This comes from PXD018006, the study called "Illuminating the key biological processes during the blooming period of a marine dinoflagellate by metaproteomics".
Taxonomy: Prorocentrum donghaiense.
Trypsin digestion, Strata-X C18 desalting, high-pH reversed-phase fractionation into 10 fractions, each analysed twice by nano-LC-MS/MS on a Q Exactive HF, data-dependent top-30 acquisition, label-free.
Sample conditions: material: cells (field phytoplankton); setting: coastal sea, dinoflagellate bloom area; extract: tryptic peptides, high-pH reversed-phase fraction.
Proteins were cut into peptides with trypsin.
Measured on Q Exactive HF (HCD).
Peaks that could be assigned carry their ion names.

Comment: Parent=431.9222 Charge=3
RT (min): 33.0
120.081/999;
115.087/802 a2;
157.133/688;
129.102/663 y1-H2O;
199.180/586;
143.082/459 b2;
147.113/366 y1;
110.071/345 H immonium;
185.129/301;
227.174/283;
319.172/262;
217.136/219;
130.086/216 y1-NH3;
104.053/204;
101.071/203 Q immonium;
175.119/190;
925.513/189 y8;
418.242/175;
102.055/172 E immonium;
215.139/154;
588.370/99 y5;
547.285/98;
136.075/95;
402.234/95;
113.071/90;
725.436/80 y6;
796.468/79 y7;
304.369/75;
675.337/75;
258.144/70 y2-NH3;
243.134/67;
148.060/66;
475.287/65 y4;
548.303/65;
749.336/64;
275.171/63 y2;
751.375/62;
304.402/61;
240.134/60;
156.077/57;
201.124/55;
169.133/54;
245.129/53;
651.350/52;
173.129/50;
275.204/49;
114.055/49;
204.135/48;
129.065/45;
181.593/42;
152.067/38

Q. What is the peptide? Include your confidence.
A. AALLEAHLSLQK
Confidence: confident

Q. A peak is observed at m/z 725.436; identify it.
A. That peak, m/z 725.436, is y6: the last 6 residues (HLSLQK), charge 1+.

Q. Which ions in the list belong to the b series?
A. b2.

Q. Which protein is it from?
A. Uncharacterized protein (PCOR1329_LOCUS37455, A0ABN9TBY1, Prorocentrum cordatum), residues 1170 to 1181.

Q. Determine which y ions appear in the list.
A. y1, y2, y4, y5, y6, y7 and y8.